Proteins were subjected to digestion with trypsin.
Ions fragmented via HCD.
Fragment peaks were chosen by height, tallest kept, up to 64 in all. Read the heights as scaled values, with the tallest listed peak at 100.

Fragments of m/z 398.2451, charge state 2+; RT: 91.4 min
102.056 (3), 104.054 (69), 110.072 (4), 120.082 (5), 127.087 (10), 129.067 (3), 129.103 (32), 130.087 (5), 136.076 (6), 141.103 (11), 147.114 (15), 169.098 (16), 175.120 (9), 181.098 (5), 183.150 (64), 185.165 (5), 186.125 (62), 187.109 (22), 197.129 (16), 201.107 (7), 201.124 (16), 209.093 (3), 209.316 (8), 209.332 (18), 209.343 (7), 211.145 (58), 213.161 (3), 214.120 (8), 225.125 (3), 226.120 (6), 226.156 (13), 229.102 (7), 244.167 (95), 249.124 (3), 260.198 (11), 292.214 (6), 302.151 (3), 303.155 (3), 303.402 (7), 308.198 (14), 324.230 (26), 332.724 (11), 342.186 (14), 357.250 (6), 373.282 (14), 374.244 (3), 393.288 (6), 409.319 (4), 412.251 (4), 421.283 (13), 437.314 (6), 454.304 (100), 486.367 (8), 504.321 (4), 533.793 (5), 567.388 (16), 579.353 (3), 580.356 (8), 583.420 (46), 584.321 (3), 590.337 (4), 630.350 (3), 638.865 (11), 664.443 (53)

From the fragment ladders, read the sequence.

The precursor sits at m/z 398.2451 with charge 2+, so the neutral mass is 794.476 Da.

y series, read from the C-terminus, starting from water plus a proton (19.018):
y1 147.114: +128.096 = K
y2 244.167: +97.053 = P
y3 357.250: +113.083 = L/I
y4 454.304: +97.054 = P
y5 567.388: +113.084 = L/I
y6 664.443: +97.055 = P
Last y -> MH+ (whole peptide): 131.04 = M

b ladder as read from the N-terminus, with a proton (1.007) as the base:
b2 229.102: +228.095 = perhaps D + L/I, or E + V, or M + P, or N + N (order unknown)
b3 342.186: +113.084 = L/I

The matched sequence, MPIPLPK, has a theoretical mass of 794.472 Da. The masses do not tell L from I, so that choice is not read from the ladders.

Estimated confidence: almost certain, 99%
Fragment assignments: {"104.054": "imm. M", "129.103": "y1-H2O", "130.087": "y1-NH3", "147.114": "y1", "201.107": "a2", "226.156": "y2-H2O", "229.102": "b2", "244.167": "y2", "308.198": "PIP internal", "324.230": "IPL internal", "332.724": "y6^2+", "342.186": "b3", "357.250": "y3", "421.283": "PIPL internal", "454.304": "y4", "567.388": "y5", "664.443": "y6"}